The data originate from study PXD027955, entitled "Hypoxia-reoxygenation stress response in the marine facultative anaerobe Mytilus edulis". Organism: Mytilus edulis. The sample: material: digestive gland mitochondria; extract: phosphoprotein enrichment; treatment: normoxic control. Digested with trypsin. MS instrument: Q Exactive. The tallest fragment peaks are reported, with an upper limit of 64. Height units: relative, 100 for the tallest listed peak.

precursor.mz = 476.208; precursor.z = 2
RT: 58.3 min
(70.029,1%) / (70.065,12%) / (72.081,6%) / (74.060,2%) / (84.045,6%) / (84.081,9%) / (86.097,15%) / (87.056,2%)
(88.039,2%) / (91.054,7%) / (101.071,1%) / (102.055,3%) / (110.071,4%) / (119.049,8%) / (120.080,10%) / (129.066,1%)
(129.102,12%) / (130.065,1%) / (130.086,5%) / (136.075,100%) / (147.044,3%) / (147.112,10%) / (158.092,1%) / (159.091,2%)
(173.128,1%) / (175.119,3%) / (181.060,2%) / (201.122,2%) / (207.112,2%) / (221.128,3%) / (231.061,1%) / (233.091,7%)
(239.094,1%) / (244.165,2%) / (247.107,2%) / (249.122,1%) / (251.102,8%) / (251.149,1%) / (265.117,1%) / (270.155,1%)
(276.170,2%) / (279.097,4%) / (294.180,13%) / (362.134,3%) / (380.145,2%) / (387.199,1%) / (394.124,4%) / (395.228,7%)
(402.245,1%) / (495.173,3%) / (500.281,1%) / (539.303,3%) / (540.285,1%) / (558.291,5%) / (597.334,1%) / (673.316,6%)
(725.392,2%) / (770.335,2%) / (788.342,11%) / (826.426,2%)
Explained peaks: 74.060 immonium T; 84.081 immonium K-NH3; 88.039 immonium D; 120.080 immonium F; 129.102 y1-H2O; 130.086 y1-NH3; 136.075 immonium Y; 147.112 y1; 221.128 internal-TF-CO; 231.061 internal-DD; 247.107 internal-YT-H2O; 249.122 internal-TF; 251.102 a2; 265.117 internal-YT; 276.170 y2-H2O; 279.097 b2; 294.180 y2; 362.134 internal-DYT-H2O; 380.145 internal-DYT; 394.124 b3; 395.228 y3; 495.173 internal-DDYT; 540.285 y4-H2O; 558.291 y4; 673.316 y5; 770.335 y6-H2O; 788.342 y6
Best match: YDDYTFK
How sure: confident
Mods: none; Monoisotopic mass: 950.4022 Da; Share of listed intensity explained: 68%; Bonds covered: 6 of 6; Order not shown by the fragments: none